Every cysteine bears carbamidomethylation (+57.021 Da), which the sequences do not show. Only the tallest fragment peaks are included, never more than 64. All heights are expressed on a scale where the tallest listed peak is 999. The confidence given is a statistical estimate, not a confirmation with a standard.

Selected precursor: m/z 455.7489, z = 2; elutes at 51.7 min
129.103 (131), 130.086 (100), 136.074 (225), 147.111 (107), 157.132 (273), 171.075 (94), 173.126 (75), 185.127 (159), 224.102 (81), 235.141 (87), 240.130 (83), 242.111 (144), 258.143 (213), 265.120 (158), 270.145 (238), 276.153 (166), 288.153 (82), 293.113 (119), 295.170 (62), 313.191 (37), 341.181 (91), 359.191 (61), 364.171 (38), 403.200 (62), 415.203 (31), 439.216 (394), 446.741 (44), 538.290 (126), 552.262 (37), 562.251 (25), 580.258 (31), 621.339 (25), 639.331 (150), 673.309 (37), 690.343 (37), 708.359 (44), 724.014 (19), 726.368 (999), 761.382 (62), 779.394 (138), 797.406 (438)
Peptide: LASTVYEK - very high, 99%
Modifications: none | Formula: C41H67N9O14 | Monoisotopic mass: 909.4807 Da | Error: +2.7 ppm | Intensity explained: 76% | Bonds covered: 7 of 7 | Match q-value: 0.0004 | Order not fixed by the main ion series: none
Peak assignments:
ion	m/z
y6	726.368
y7	797.406
y3	439.216
a2	157.132
STV-H2O internal	270.145
Imm-Y	136.074
y2-H2O	258.143
y2	276.153
b2	185.127
y5	639.331
y7-H2O	779.394
y1-H2O	129.103
y4	538.290
YE internal	293.113
y1	147.111
y1-NH3	130.086
STV internal	288.153
ASTV internal	359.191
precursor-H2O^2+	446.741
y6-H2O	708.359

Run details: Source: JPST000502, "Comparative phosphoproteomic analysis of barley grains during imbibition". Recorded for this sample: organism: Hordeum vulgare; strain: Golden Promise; material: embryo; extract: phosphopeptide enrichment (HAMMOC, titania). The proteins underwent trypsin digestion. Recorded on TripleTOF 5600.